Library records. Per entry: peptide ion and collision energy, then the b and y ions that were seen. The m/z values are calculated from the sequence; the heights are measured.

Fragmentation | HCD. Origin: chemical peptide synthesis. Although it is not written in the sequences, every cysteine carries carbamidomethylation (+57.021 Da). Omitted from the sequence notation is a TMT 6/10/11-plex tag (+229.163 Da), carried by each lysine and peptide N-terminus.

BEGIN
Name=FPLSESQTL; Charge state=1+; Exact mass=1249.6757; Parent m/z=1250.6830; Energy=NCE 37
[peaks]
132.102 (1) "y1"
233.150 (2) "y2"
377.239 (100) "b1"
474.291 (18) "b2"
587.375 (23) "b3"
674.407 (17) "b4"
803.450 (19) "b5"
874.452 (4) "y8"
890.482 (9) "b6"
1018.541 (4) "b7"
END

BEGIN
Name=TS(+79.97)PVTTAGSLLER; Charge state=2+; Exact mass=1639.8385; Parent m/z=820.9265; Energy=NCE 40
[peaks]
175.119 (100) "y1"
304.162 (15) "y2"
331.218 (43) "b1"
417.246 (11) "y3"
498.216 (10) "b2"
530.330 (7) "y4"
617.362 (5) "y5"
674.383 (10) "y6"
694.337 (7) "b4"
745.420 (16) "y7"
846.468 (13) "y8"
947.516 (20) "y9"
1046.584 (8) "y10"
1143.637 (72) "y11"
END

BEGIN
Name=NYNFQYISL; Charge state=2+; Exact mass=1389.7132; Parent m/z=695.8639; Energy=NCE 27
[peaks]
132.102 (5) "y1"
219.134 (40) "y2"
332.218 (7) "y3"
344.213 (2) "b1"
495.281 (2) "y4"
507.276 (4) "b2"
621.319 (33) "b3"
768.388 (18) "b4"
896.446 (100) "b5"
1059.510 (77) "b6"
1172.594 (19) "b7"
END

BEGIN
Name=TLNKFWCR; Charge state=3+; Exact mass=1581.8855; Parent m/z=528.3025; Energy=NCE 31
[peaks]
175.119 (58) "y1"
331.218 (11) "b1"
335.150 (4) "y2"
444.302 (15) "b2"
458.305 (46) "b4^2"
513.281 (11) "y5^2"
521.229 (7) "y3"
531.839 (100) "b5^2"
558.345 (4) "b3"
570.303 (10) "y6^2"
624.879 (79) "b6^2"
626.845 (26) "y7^2"
704.894 (77) "b7^2"
END

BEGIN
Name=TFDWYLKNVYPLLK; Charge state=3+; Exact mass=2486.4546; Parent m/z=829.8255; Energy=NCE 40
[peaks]
331.218 (13) "b1"
376.276 (93) "y1"
478.286 (10) "b2"
489.360 (44) "y2"
593.313 (72) "b3"
602.444 (22) "y3"
699.497 (100) "y4"
706.903 (22) "b7^2"
716.968 (8) "y8^2"
763.924 (85) "b8^2"
779.393 (22) "b4"
813.458 (40) "b9^2"
862.560 (40) "y5"
894.990 (42) "b10^2"
942.456 (22) "b5"
948.082 (17) "y11^2"
961.628 (11) "y6"
1005.595 (18) "y12^2"
1055.540 (18) "b6"
1075.671 (11) "y7"
END

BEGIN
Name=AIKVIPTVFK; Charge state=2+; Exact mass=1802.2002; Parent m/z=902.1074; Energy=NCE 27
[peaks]
301.207 (13) "b1"
376.276 (39) "y1"
414.291 (21) "b2"
523.344 (32) "y2"
622.413 (5) "y3"
640.939 (10) "b8^2"
695.465 (18) "y8^2"
714.473 (10) "b9^2"
752.007 (36) "y9^2"
771.549 (22) "b3"
820.513 (100) "y5"
870.618 (37) "b4"
933.597 (35) "y6"
983.702 (87) "b5"
1032.666 (17) "y7"
1181.802 (5) "b7"
1280.871 (14) "b8"
1389.923 (11) "y8"
1427.939 (8) "b9"
END

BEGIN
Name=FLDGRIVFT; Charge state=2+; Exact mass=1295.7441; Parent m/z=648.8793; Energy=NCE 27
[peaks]
120.066 (2) "y1"
267.134 (8) "y2"
377.239 (11) "b1"
409.740 (13) "b5^2"
466.282 (5) "b6^2"
490.323 (5) "b2"
515.816 (17) "b7^2"
589.350 (36) "b8^2"
605.350 (100) "b3"
692.409 (96) "y6"
807.436 (6) "y7"
920.520 (13) "y8"
1030.625 (3) "b7"
END

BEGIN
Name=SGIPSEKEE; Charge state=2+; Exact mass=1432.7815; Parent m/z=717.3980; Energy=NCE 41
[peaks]
317.202 (22) "b1"
374.224 (100) "b2"
474.248 (5) "y6^2"
487.308 (75) "b3"
579.350 (4) "b7^2"
634.361 (24) "y3"
643.871 (5) "b8^2"
671.393 (13) "b5"
763.404 (9) "y4"
800.435 (16) "b6"
850.436 (10) "y5"
947.488 (66) "y6"
1117.594 (6) "y8"
END

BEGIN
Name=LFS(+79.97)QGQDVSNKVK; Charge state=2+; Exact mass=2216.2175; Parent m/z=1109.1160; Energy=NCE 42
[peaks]
343.254 (100) "b1"
376.276 (60) "y1"
475.344 (26) "y2"
490.323 (35) "b2"
566.876 (7) "y6^2"
688.419 (5) "y8^2"
832.602 (20) "y3"
946.645 (9) "y4"
1033.677 (15) "y5"
1132.745 (15) "y6"
1247.772 (5) "y7"
END

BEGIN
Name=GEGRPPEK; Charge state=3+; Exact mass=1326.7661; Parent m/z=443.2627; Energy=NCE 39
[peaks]
287.192 (15) "b1"
301.689 (47) "y3^2"
315.182 (81) "b4^2"
350.216 (64) "y4^2"
376.276 (61) "y1"
416.234 (27) "b2"
456.777 (47) "y6^2"
473.256 (22) "b3"
476.756 (14) "b7^2"
505.318 (36) "y2"
521.298 (7) "y7^2"
602.371 (100) "y3"
699.424 (83) "y4"
END